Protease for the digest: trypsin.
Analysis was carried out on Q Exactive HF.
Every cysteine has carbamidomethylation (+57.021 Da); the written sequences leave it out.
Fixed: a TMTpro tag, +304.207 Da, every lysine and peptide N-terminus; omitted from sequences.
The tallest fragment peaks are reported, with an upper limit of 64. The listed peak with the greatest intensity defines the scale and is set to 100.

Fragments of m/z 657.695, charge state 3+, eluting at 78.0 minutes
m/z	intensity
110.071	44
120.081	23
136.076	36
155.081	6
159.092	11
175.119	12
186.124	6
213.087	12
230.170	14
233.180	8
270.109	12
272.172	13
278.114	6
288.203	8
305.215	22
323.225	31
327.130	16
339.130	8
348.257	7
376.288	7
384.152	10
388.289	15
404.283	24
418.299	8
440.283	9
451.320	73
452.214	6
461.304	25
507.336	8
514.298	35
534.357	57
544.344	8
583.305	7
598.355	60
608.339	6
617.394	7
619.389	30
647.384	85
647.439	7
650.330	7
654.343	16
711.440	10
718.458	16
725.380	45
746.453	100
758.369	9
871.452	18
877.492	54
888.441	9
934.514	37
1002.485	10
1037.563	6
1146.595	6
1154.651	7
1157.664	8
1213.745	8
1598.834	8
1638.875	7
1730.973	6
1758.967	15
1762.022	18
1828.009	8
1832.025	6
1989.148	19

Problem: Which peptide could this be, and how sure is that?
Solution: VGWVMGPDNIM(+15.99)K
Confidence: 99%

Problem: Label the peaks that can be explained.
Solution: 451.32: y1 | 598.36: y2 | 711.44: y3 | 1037.56: y6 | 404.28: b1 | 461.30: b2 | 647.38: b3 | 746.45: b4 | 877.49: b5 | 934.51: b6 | 1146.60: b8 | 534.36: y2-CH4SO | 647.44: y3-CH4SO | 654.34: y9-NH3++ | 376.29: a1 | 619.39: a3 | 718.46: a4 | 155.08: int GP | 213.09: int PD | 270.11: int GPD | 327.13: int PDN | 384.15: int GPDN | 159.09: Imm-W | 305.22: cleaved tag
Probable second peptide in the scan: DYAAYNVLEDPELR/3 at m/z 658.00, with 175.12: y1 | 288.20: y2 | 514.30: y4 | 583.31: b2 | 725.38: b4 | 758.37: y6 | 871.45: y7 | 888.44: b5 | 1002.49: b6